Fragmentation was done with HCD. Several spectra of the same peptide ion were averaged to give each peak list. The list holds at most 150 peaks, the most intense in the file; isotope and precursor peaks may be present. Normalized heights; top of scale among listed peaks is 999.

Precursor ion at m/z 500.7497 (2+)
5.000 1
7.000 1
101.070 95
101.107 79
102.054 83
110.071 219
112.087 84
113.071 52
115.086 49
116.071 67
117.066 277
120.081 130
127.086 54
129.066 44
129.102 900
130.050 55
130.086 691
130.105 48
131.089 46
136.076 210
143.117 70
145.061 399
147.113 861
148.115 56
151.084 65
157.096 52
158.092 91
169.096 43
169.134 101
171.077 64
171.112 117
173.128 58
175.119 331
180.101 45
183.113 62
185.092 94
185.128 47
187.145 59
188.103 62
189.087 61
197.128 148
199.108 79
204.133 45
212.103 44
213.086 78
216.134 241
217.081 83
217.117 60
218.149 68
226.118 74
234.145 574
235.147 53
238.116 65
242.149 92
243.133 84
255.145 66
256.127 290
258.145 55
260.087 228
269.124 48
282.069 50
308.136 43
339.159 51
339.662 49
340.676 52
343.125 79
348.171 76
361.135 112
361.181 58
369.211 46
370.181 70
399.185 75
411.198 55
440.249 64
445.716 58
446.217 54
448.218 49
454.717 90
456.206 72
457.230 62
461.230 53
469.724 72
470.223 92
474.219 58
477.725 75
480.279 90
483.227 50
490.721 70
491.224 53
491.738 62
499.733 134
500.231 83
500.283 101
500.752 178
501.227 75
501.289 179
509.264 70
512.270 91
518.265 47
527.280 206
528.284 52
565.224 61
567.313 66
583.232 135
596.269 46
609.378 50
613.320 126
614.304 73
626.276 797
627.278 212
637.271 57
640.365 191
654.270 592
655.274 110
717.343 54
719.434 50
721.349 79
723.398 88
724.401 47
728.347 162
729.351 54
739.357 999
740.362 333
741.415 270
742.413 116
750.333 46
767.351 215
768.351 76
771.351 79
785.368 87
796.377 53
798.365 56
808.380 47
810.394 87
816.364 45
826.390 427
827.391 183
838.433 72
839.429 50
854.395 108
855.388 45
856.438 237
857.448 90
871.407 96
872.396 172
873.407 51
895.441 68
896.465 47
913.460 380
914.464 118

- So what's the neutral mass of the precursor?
  Evaluating 2 × (m/z − 1.00728) gives 999.485 Da.

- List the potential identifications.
  SGDTLSAISK with a sodium ion in place of a proton (+21.982 Da) (unlocalised)
ID confidence: secure

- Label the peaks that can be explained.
  101.107 → imm(K)
117.066 → a2
145.061 → b2
151.084 → y1-H2O
169.096 → y1
238.116 → y2-H2O
256.127 → y2
260.087 → b3
343.125 → b4-H2O
361.135 → b4
369.211 → y3
440.249 → y4
446.217 → a5
456.206 → b5-H2O
457.230 → y9²⁺
474.219 → b5
500.752 → parent²⁺
509.264 → y5-H2O
527.280 → y5
528.284 → y5+i
640.365 → y6
723.398 → y7-H2O
724.401 → y7-H2O+i
741.415 → y7
742.413 → y7+i
838.433 → y8-H2O
839.429 → y8-H2O+i
856.438 → y8
857.448 → y8+i
913.460 → y9
914.464 → y9+i

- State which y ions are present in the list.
  y1, y2, y3, y4, y5, y6, y7, y8 and y9.